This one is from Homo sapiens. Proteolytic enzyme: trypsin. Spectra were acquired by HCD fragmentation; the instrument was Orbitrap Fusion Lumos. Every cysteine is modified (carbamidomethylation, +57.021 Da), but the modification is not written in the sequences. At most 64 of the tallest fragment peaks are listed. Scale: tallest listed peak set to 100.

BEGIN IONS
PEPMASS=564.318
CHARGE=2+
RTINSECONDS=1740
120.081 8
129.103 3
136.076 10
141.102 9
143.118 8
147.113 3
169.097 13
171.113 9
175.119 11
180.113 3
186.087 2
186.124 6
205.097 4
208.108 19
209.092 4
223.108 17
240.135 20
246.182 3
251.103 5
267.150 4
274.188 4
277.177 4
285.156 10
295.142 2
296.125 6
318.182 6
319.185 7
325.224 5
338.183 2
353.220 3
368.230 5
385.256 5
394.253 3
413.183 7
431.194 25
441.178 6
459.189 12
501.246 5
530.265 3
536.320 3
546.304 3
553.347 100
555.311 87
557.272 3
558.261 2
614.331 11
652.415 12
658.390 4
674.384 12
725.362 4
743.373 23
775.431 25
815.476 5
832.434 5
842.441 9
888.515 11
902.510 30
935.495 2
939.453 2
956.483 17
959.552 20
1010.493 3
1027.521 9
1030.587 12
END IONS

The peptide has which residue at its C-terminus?
The residue is arginine (R).

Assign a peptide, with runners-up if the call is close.
QPSYVPAPLR
Assignment confidence: probable

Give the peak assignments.
175.119 y1 +R, 385.256 y3 +PL, 553.347 y5 +PA, 277.177 y5 2+, 652.415 y6 +V, 815.476 y7 +Y, 902.510 y8 +S, 743.373 b7, 368.230 y3-NH3, 536.320 y5-NH3, 208.108 b2-H2O, 209.092 b2-NH3, 295.142 b3-H2O, 296.125 b3-NH3, 459.189 b4-NH3, 557.272 b5-H2O, 558.261 b5-NH3, 725.362 b7-H2O, 935.495 b9-H2O, 285.156 a3, 555.311 precursor-H2O 2+, 141.102 int. PA-CO, 169.097 int. PA, 223.108 int. SY-CO, 251.103 int. SY, 136.076 immonium Y

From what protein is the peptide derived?
LIM domain only protein 7 (LMO7, Q8WWI1), residues 320 to 329.

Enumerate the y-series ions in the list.
y1, y3, y5, y6, y7 and y8.

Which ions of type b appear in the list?
b7.

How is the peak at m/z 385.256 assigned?
That peak, m/z 385.256, is y3: the last 3 residues (PLR), charge 1+.